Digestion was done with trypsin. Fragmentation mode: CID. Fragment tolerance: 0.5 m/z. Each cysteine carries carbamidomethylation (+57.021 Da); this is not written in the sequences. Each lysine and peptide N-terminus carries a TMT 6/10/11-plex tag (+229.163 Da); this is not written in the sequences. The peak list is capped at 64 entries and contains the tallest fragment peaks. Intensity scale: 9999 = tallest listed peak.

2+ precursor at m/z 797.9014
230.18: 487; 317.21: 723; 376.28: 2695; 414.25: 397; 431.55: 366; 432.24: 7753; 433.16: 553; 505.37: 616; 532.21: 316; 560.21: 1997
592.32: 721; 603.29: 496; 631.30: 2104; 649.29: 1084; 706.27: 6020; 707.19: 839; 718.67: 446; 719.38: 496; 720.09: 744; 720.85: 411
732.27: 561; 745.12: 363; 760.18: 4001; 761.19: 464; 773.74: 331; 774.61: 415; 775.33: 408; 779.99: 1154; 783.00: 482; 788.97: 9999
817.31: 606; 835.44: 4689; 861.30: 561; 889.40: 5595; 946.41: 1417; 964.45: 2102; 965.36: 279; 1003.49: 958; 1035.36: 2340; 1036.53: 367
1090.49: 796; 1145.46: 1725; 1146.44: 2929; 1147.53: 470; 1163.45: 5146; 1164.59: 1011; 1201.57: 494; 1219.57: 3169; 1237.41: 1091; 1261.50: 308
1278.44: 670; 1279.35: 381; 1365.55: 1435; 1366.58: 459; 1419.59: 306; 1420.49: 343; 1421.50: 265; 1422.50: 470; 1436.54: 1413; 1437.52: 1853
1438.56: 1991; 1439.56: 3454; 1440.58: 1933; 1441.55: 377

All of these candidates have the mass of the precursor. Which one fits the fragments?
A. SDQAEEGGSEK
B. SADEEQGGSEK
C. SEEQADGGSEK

Choice A, SDQAEEGGSEK.

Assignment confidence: confident
Peak assignments: [(317.21, "b1+"), (376.28, "y1+"), (414.25, "b2-H2O+"), (432.24, "b2+"), (433.16, "b2+ iso1"), (505.37, "y2+"), (532.21, "a3+"), (560.21, "b3+"), (592.32, "y3+"), (603.29, "a4+"), (631.30, "b4+"), (649.29, "y4+"), (706.27, "y5+"), (707.19, "y5+ iso1"), (732.27, "a5+"), (760.18, "b5+"), (761.19, "b5+ iso1"), (788.97, "p-H2O++"), (817.31, "y6-H2O+"), (835.44, "y6+"), (861.30, "a6+"), (889.40, "b6+"), (946.41, "b7+"), (964.45, "y7+"), (965.36, "y7+ iso1"), (1003.49, "b8+"), (1035.36, "y8+"), (1036.53, "y8+ iso1"), (1090.49, "b9+"), (1145.46, "y9-H2O+"), (1146.44, "y9-NH3+"), (1147.53, "y9-NH3+ iso1"), (1163.45, "y9+"), (1164.59, "y9+ iso1"), (1201.57, "b10-H2O+"), (1219.57, "b10+"), (1261.50, "y10-NH3+"), (1278.44, "y10+"), (1279.35, "y10+ iso1")]